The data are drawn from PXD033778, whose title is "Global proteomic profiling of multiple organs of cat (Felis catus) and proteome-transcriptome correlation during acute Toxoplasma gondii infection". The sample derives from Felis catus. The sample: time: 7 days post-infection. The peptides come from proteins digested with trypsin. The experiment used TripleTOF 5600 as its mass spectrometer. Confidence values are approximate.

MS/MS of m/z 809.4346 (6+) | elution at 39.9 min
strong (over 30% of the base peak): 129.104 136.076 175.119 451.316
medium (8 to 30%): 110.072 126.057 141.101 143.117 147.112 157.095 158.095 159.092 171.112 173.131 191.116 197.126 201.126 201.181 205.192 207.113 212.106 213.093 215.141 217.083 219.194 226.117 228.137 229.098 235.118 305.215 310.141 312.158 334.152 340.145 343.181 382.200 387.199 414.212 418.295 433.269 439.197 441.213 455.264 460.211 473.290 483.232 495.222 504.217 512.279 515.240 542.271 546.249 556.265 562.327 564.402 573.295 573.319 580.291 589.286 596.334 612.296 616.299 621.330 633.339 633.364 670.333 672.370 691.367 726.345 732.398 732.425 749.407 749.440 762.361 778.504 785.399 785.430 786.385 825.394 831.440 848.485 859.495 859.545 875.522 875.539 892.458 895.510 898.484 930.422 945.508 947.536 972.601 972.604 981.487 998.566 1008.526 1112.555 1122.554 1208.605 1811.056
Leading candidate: [+304.2054]-QEAVFENLDK[+304.2054]PGETQVISYEMLHVTPPMSPPDVLK[+304.2054]
Certainty: fairly high
Modified residues: an iTRAQ 8-plex tag on the N-terminus, an iTRAQ 8-plex tag on K10 and an iTRAQ 8-plex tag on K35; Elemental formula: C197[13C]21H348N51[15N]3O65S2; Precursor error: -0.1 ppm; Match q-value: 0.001; From protein: FAD/NAD(P)-binding domain-containing protein (CBLIF, A0ABI7X8H4); Measured neutral mass: 4850.564 Da; Order not fixed by the main ion series: E2-A3, F5-E6, L8-S29, D32-V33
Annotation:
451.316,y1
564.402,y2
778.504,y4
875.539,y5
972.604,y6
433.269,b1
633.339,b3
732.425,b4
1008.526,b6
1122.554,b7
310.141,internal PPD
612.296,internal PGETQV
110.072,immonium H
136.076,immonium Y